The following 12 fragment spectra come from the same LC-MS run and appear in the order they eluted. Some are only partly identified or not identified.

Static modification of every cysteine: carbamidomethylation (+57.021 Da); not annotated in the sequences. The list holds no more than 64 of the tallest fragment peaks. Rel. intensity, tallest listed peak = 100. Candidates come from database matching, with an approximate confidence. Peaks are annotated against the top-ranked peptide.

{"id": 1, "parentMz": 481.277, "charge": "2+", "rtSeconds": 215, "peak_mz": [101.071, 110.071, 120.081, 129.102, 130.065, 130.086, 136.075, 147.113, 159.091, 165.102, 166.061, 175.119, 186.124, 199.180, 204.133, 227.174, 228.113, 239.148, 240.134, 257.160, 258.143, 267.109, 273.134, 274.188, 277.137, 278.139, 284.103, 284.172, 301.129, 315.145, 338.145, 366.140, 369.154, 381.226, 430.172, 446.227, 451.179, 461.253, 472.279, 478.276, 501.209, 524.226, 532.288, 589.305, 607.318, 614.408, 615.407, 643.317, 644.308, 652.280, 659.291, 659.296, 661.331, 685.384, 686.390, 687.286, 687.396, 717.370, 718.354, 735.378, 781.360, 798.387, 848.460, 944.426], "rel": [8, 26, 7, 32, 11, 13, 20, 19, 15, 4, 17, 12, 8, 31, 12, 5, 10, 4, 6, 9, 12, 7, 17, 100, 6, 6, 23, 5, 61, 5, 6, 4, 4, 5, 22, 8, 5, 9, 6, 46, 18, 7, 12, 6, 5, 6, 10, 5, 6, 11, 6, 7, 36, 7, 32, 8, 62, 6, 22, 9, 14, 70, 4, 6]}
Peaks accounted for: y4 = 478.276; y1-H2O = 129.102; a2 = 199.180; imm(H) = 110.071; y6-NH3 = 718.354; y1 = 147.113; y1-NH3 = 130.086; y6 = 735.378; y4-NH3 = 461.253; imm(Q) = 101.071; y5-H2O = 589.305; y6-H2O = 717.370; y2 = 284.172; y5 = 607.318; b2 = 227.174; y3 = 381.226; y7 = 848.460
Rank 1: IIQEPPHK (confident, 99%)

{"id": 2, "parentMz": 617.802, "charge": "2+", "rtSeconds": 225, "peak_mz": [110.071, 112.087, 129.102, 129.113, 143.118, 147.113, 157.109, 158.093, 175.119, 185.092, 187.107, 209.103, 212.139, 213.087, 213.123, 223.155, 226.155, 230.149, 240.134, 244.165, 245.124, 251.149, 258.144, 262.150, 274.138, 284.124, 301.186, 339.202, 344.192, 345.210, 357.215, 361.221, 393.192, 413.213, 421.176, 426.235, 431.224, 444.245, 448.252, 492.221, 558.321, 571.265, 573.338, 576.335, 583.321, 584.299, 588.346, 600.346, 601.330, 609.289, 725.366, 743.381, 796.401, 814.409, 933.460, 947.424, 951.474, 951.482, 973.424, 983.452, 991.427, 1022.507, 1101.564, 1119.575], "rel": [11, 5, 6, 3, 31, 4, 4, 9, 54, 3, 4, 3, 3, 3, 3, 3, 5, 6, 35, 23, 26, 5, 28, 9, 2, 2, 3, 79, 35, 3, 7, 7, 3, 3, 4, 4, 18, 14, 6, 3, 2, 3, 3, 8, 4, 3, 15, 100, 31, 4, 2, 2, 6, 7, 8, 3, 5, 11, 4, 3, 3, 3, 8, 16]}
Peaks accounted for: y2 = 244.165; y10 = 1119.575; imm(H) = 110.071; y8 = 951.482; y10-H2O = 1101.564; y8-H2O = 933.460; y7 = 814.409; y1-H2O = 129.102; y7-H2O = 796.401; y2-H2O = 226.155; p-NH3++ = 609.289; b4 = 421.176; y1 = 147.113; b9-H2O = 973.424; a2 = 185.092; y3 = 345.210; b2 = 213.087; b5 = 492.221; b9 = 991.427; y9 = 1022.507; y6-H2O = 725.366; b3 = 284.124; y6 = 743.381
Rank 1: DPAHAFNHTPK (confident, 99%)

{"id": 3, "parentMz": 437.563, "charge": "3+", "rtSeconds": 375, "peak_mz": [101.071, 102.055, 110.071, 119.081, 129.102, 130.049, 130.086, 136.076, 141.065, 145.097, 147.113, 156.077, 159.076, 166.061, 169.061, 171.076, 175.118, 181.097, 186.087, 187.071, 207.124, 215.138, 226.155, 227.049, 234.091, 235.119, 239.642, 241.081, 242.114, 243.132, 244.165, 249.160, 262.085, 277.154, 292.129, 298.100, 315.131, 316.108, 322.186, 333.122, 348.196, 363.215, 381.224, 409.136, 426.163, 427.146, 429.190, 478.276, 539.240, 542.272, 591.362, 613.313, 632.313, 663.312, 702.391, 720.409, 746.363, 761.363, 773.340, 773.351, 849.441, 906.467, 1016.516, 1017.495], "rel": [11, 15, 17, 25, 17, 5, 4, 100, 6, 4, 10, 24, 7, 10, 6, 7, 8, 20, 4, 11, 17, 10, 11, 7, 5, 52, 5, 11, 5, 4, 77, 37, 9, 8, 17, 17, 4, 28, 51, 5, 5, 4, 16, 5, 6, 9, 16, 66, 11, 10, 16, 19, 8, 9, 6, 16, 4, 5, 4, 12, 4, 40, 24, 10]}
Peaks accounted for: imm(Y) = 136.076; y2 = 244.165; y4 = 478.276; internal PH = 235.119; y8 = 906.467; a2 = 249.160; y9-H2O = 1016.516; y1-H2O = 129.102; internal YQ = 292.129; imm(H) = 110.071; internal PH-CO = 207.124; y5 = 591.362; y6 = 720.409; y3 = 381.224; imm(E) = 102.055; y2-H2O = 226.155; imm(Q) = 101.071; internal GE = 187.071; internal EL-CO = 215.138; y1 = 147.113; y9-NH3 = 1017.495; b2 = 277.154; internal GE-CO = 159.076; y6-H2O = 702.391; internal GE-H2O = 169.061; y4++ = 239.642; y1-NH3 = 130.086; internal EL = 243.132; y7 = 849.441; y3-H2O = 363.215; internal QG = 186.087; internal QGE = 315.131
Rank 1: IYQGEELPHPK (confident, 99%)

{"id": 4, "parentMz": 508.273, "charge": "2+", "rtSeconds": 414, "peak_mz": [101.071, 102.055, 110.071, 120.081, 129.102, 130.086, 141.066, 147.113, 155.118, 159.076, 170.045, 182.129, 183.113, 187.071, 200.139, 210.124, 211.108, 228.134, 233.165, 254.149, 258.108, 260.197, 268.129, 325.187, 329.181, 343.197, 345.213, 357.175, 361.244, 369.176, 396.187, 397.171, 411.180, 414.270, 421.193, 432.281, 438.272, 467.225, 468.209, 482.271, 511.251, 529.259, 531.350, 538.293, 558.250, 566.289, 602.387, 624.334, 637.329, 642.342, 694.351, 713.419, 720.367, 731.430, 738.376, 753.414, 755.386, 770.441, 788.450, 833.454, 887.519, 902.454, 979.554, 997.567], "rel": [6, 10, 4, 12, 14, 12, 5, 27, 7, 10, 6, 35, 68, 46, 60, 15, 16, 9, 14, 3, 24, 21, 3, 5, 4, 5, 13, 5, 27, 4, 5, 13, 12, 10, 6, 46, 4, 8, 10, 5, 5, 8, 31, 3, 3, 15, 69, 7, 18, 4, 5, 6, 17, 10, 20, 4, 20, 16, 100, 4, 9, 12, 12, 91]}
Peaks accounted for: y1 = 147.113; y6 = 755.386; y1-H2O = 129.102; a2 = 233.165; y3 = 345.213; y7 = 902.454; y1-NH3 = 130.086; imm(F) = 120.081; b3 = 421.193; y4 = 482.271; imm(H) = 110.071
Rank 1: LFCLHPTK (fairly confident, 90%)
Apparently also in the isolation window: QVGEAVATLK (2+), giving b2 = 228.134; y2 = 260.197; y3 = 361.244; y4 = 432.281; y5 = 531.350; y6 = 602.387; y7 = 731.430; y8 = 788.450; y9 = 887.519

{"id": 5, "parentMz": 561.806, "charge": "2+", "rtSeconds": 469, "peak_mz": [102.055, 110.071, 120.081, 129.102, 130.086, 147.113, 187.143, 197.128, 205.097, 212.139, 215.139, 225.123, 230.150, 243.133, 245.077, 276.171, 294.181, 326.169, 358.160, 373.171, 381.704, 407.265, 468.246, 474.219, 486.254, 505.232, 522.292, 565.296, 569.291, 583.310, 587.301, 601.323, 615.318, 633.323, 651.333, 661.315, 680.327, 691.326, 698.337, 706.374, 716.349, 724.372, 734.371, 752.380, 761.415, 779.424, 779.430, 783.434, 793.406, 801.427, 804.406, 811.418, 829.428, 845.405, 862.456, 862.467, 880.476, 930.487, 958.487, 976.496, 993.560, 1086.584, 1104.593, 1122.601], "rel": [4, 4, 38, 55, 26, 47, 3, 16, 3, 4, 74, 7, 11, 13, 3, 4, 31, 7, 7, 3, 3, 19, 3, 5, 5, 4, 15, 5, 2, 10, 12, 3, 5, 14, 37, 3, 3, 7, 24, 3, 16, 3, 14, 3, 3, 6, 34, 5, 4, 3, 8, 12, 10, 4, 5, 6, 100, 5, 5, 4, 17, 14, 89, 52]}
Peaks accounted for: y7 = 880.476; a2 = 215.139; y1-H2O = 129.102; p = 1122.601; y1 = 147.113; imm(F) = 120.081; y5 = 651.333; y6 = 779.430; y2 = 294.181; y1-NH3 = 130.086; b6-H2O = 698.337; y3 = 407.265; y8 = 993.560; b6 = 716.349; y4 = 522.292; y5-H2O = 633.323; b2 = 243.133; b7-H2O = 811.418; internal TK = 230.150; b7 = 829.428; b5-H2O = 583.310; b2-H2O = 225.123; internal EDL = 358.160; y5++ = 326.169; y7-H2O = 862.467; internal KEDL = 486.254; internal TKED = 474.219; b8-H2O = 958.487; b8 = 976.496; a1 = 102.055; internal EDLF = 505.232; internal TK-H2O = 212.139; y2-H2O = 276.171; y6-H2O = 761.415; b5 = 601.323; internal ED = 245.077; internal KED = 373.171; y6-NH3++ = 381.704
Rank 1: ELTKEDLFK (confident, 99%)

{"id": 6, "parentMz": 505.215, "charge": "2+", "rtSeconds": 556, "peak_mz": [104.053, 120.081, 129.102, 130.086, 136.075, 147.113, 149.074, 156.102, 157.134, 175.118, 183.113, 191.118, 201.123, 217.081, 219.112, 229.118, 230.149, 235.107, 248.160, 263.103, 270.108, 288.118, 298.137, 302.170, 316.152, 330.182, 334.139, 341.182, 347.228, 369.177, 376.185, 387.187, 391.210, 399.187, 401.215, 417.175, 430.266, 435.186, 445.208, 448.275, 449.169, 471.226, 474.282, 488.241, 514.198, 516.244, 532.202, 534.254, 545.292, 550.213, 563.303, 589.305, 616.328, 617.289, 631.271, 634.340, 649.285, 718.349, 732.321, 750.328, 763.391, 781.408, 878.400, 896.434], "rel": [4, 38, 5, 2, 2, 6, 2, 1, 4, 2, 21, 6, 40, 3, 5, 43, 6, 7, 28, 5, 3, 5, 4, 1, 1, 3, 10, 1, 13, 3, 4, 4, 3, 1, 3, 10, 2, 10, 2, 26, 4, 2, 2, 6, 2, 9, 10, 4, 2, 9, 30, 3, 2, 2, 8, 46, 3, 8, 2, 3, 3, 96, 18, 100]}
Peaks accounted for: no assignments
Rank 1: none found

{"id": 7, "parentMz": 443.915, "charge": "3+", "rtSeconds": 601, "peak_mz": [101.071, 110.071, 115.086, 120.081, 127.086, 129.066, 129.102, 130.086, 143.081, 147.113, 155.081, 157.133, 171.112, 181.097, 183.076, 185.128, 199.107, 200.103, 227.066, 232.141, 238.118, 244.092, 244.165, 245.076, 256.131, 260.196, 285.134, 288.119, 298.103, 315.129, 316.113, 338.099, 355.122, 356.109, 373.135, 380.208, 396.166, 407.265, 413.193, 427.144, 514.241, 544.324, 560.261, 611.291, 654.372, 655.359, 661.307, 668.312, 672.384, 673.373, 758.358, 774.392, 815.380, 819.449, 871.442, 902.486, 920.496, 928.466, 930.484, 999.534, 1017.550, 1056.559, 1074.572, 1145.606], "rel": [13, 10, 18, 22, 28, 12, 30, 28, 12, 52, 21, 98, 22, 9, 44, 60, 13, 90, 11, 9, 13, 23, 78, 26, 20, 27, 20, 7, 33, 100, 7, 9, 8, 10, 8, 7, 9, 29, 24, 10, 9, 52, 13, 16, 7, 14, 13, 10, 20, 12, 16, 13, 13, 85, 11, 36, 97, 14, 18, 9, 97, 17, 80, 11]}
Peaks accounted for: a2 = 157.133; y7 = 920.496; y8 = 1017.550; internal AAG = 200.103; y6 = 819.449; y9 = 1074.572; b2 = 185.128; y4 = 544.324; y1 = 147.113; y7-H2O = 902.486; y1-H2O = 129.102; y3 = 407.265; y1-NH3 = 130.086; internal GP-CO = 127.086; y2 = 260.196; internal FQH = 413.193; imm(F) = 120.081; internal PT-CO = 171.112; internal GP = 155.081; internal HF = 285.134; internal GPT = 256.131; y5 = 672.384; internal AA-CO = 115.086; y9-H2O = 1056.559; internal PTFQHF = 758.358; internal PTFQH = 611.291; y5-NH3 = 655.359; internal PT = 199.107; internal GPT-H2O = 238.118; internal FQHF = 560.261; imm(Q) = 101.071; internal AA = 143.081; internal AG = 129.066; y10 = 1145.606; imm(H) = 110.071; internal PT-H2O = 181.097; y8-H2O = 999.534; internal TFQH = 514.241
Rank 1: LAAGPTFQHFLK (confident, 99%)

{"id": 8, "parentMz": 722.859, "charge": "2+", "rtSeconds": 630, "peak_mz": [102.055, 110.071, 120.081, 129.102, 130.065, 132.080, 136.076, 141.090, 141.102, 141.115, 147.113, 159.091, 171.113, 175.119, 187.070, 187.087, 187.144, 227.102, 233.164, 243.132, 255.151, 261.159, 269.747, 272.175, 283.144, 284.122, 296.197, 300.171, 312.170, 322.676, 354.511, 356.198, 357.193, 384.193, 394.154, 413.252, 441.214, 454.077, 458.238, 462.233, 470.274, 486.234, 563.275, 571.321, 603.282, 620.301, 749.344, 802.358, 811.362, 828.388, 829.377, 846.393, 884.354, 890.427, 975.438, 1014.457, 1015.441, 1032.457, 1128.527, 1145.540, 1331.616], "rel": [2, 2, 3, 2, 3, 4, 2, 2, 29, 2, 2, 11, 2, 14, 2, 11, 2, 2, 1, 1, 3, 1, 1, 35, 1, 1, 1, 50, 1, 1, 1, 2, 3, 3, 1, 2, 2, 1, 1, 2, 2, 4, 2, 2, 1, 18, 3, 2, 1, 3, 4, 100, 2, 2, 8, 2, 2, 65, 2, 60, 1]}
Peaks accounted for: y8 = 846.393; y10 = 1032.457; y11 = 1145.540; b2 = 300.171; a2 = 272.175; y6 = 620.301; y1 = 175.119; imm(W) = 159.091; y9 = 975.438; internal WLGE = 486.234; y8-NH3 = 829.377; internal WLG = 357.193; y7 = 749.344; y8-H2O = 828.388; y4 = 462.233; b4 = 470.274; y10-NH3 = 1015.441; y11-NH3 = 1128.527; internal LG = 171.113; internal EP = 227.102; internal GE = 187.070; b3 = 413.252; y10-H2O = 1014.457; y5 = 563.275; imm(E) = 102.055; y12 = 1331.616; y6-NH3 = 603.282; internal GEP = 284.122
Rank 1: LWLGEPEGTATDR (confident, 99%)

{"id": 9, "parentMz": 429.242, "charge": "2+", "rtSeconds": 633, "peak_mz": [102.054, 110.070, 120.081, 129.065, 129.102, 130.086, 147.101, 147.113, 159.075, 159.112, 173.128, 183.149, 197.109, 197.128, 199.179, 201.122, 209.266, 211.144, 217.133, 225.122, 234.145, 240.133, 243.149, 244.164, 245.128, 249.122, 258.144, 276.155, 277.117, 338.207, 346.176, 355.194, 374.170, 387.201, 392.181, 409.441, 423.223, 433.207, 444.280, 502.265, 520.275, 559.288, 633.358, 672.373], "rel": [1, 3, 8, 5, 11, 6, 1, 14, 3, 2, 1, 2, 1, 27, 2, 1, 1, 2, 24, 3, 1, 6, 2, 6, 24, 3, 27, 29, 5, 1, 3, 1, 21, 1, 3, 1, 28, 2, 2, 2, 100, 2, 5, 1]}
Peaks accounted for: y4 = 520.275; y2 = 276.155; y2-H2O = 258.144; a2 = 197.128; internal FP-CO = 217.133; internal FP = 245.128; internal FPE = 374.170; y1 = 147.113; y1-H2O = 129.102; imm(F) = 120.081; y1-NH3 = 130.086; y5 = 633.358; b2 = 225.122; y4-H2O = 502.265; imm(E) = 102.054; y3-H2O = 355.194; b3 = 338.207
Rank 1: [-17.0265]-QILFPEK (fairly confident, 85%); alternatively anything else (doubtful, 15%)

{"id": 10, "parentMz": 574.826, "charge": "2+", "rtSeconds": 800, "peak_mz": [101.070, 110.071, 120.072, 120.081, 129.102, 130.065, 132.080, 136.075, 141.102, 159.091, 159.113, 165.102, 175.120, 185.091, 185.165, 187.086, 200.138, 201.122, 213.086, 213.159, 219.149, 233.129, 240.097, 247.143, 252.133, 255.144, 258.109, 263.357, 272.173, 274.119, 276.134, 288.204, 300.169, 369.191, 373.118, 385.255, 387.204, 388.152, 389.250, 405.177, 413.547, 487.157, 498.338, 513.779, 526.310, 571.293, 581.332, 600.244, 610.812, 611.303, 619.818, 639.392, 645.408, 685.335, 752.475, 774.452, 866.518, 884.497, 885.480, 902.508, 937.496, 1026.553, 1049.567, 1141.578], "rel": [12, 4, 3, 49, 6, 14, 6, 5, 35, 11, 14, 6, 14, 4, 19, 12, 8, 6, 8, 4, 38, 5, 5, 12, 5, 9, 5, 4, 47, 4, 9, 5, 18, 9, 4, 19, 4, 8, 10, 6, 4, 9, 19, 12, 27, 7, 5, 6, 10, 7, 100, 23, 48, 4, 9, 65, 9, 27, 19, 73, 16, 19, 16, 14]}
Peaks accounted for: y7 = 902.508; y6 = 774.452; imm(F) = 120.081; y5 = 645.408; y2 = 272.173; a2 = 219.149; y7-H2O = 884.497; y3 = 385.255; y4 = 498.338; y7-NH3 = 885.480; y8 = 1049.567; y1 = 175.120; imm(Q) = 101.070; b2 = 247.143; y2-NH3 = 255.144; internal FQ = 276.134; internal FQE = 405.177; internal QE = 258.109; internal QE-H2O = 240.097
Rank 1: VFQEFLLPR (confident, 99%)

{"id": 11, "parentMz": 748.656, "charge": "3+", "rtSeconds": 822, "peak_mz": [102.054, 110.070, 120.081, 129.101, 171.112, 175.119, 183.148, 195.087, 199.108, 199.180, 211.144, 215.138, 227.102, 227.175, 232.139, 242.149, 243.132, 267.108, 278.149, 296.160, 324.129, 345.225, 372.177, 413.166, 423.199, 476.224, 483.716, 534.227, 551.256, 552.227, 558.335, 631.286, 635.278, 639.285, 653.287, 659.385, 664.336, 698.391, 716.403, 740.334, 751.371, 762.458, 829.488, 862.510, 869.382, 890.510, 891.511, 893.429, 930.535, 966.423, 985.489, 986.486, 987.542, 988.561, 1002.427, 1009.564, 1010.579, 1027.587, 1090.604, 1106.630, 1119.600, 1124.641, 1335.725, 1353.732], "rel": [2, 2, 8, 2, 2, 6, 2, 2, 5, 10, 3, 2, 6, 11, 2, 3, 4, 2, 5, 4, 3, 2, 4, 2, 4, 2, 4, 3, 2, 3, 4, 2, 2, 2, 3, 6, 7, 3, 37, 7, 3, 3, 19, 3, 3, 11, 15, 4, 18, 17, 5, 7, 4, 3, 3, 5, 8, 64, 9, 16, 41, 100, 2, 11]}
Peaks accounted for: y7 = 966.423; imm(F) = 120.081; y5 = 740.334; y1 = 175.119; y7++ = 483.716; b6 = 653.287; y6 = 869.382; b9 = 1002.427; imm(H) = 110.070; y4 = 639.285; b6-H2O = 635.278; a1 = 102.054; y3 = 476.224
Rank 1: EGSEHLFDSFEPETYWDR (fairly confident, 90%)
Apparently also in the isolation window: LLIQVGHEPMPPTLGTNVLGR (3+), giving b2 = 227.175; y2 = 232.139; y3 = 345.225; y5 = 558.335; y6 = 659.385; y7 = 716.403; y8 = 829.488; b8 = 890.510; y9 = 930.535; y10 = 1027.587; y11 = 1124.641

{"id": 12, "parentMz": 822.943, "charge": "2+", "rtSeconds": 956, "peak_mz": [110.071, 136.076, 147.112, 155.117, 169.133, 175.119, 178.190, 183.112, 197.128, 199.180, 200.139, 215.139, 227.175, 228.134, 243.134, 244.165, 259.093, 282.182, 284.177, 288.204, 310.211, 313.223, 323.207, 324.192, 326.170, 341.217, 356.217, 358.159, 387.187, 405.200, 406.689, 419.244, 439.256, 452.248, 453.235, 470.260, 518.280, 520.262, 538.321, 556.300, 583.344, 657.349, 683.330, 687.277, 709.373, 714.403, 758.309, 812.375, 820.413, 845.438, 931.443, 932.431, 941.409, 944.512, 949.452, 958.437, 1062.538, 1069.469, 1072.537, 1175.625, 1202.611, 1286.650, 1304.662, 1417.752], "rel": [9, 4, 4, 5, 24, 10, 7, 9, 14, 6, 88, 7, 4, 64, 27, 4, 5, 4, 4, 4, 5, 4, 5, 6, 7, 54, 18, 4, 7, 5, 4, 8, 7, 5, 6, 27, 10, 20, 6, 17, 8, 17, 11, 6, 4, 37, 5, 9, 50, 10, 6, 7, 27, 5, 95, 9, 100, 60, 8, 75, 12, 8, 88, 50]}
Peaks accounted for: y8 = 1062.538; y7 = 949.452; y10 = 1304.662; a2 = 200.139; y9 = 1175.625; b2 = 228.134; b3 = 341.217; y6 = 820.413; y11 = 1417.752; internal LE = 243.134; b4 = 470.260; internal LLE = 356.217; y4 = 556.300; y5 = 657.349; y1 = 175.119; imm(H) = 110.071; y3 = 419.244; b5 = 583.344; y10-H2O = 1286.650; internal LE-CO = 215.139; y7-NH3 = 932.431; b3-NH3 = 324.192; internal LL-CO = 199.180; y7-H2O = 931.443; b4-NH3 = 453.235; b3-H2O = 323.207; b4-H2O = 452.248; y2 = 288.204; internal LL = 227.175; a3 = 313.223; y11++ = 709.373; imm(Y) = 136.076
Rank 1: NLLELIEYTHMLR (confident, 99%)

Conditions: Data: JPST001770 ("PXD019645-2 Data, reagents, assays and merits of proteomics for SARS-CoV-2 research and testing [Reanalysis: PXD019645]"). The digestion used trypsin. Instrument | Orbitrap Fusion Lumos.